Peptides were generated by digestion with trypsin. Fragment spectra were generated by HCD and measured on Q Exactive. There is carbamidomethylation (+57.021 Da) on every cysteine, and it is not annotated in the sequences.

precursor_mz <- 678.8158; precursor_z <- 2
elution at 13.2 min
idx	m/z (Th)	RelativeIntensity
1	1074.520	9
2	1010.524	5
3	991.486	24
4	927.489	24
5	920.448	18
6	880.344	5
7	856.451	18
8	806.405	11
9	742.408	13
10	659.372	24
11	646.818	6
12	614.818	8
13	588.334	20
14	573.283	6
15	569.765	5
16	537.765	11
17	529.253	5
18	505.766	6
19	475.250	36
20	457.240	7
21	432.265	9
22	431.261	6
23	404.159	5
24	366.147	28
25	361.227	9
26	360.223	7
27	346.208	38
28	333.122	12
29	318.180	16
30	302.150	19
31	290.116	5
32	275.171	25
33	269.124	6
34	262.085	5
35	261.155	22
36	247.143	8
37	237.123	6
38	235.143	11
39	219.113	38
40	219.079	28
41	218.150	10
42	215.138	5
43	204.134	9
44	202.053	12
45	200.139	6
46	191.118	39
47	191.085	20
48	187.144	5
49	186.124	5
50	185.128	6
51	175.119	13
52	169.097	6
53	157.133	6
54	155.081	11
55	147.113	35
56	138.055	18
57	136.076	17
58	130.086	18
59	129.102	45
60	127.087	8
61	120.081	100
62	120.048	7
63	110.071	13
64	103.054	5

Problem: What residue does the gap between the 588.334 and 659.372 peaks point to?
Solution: For a gap of 71.038, the match is alanine (A), with residue mass 71.037.

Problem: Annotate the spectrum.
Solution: y1 at 147.113, y2 at 218.150, y3 at 275.171, y4 at 346.208, y5 at 475.250, y6 at 588.334, y7 at 659.372, y8 at 806.405, y9 at 920.448, y10 at 991.486, y11^2 at 569.765, b2 at 219.113, b3 at 366.147, y1-H2O at 129.102, y1-NH3 at 130.086, y2-H2O at 200.139, y5-H2O at 457.240, y8-CH4SO at 742.408, y9-CH4SO at 856.451, y10-CH4SO at 927.489, y11-CH4SO at 1074.520, y11-CH4SO^2 at 537.765, b3-CH4SO at 302.150, a2 at 191.118, precursor-CH4SO^2 at 646.818, internal-AI-CO at 157.133, internal-AI at 185.128, internal-AM[+15.9949]-CO at 191.085, internal-AM[+15.9949] at 219.079, internal-NM[+15.9949] at 262.085, internal-AM[+15.9949]A at 290.116, internal-M[+15.9949]AN at 333.122, internal-AM[+15.9949]AN at 404.159, immonium F at 120.081

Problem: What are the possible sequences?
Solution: FAM[+15.9949]ANM[+15.9949]AIEAGAK
ID confidence: 99%

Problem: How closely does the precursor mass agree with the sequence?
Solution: Calculated m/z: 678.8180; error: -3.2 ppm.

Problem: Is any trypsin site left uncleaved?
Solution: None were missed.

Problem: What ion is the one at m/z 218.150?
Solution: Identity of m/z 218.150: y2 - the last 2 residues (AK), charge 1+.

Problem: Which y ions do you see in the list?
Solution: y1, y2, y3, y4, y5, y6, y7, y8, y9, y10 and y11.